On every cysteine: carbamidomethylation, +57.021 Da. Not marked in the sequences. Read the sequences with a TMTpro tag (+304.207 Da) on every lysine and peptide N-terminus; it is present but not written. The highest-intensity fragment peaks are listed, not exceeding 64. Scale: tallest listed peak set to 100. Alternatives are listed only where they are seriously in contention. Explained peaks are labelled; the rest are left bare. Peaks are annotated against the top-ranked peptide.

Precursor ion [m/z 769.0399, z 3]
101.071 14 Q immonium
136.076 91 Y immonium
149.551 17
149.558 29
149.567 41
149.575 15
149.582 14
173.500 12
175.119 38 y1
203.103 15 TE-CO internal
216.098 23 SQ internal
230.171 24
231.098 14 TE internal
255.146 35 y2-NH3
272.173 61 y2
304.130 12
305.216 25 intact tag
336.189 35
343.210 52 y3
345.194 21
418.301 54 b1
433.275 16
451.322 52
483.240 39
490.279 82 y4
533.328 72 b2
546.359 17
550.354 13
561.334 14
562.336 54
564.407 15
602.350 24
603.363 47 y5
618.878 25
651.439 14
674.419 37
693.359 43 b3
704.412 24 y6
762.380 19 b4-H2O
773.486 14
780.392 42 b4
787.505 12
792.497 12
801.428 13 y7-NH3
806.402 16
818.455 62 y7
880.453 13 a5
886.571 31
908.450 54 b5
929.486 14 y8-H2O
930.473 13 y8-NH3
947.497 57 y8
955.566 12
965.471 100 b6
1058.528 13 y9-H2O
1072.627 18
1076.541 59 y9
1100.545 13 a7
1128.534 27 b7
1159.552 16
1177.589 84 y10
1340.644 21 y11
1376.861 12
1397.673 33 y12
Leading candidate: LDCSQGYTEENTIFAPR
Probability: 0.99
Close rivals: none found
Modifications: only the fixed ones | Share of listed intensity explained: 66% | Bonds covered: 16 of 16 | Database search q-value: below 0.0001 | Source protein: Protein PBDC1 (Pbdc1, Q9D0B6) | Precursor neutral mass: 2304.098 Da | Residues whose order the peaks leave open: none
Probable second peptide in the scan: LQQVLQMESHIQSTSDR [z=3] - 546.36 = b2 | 674.42 = b3 | 773.49 = b4 | 806.40 = y7 | 886.57 = b5

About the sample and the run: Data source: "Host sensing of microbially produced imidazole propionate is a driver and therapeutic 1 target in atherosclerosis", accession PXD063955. Organism of origin: Mus musculus. Protease used: trypsin. Spectra were acquired by HCD fragmentation; the instrument was Orbitrap Fusion.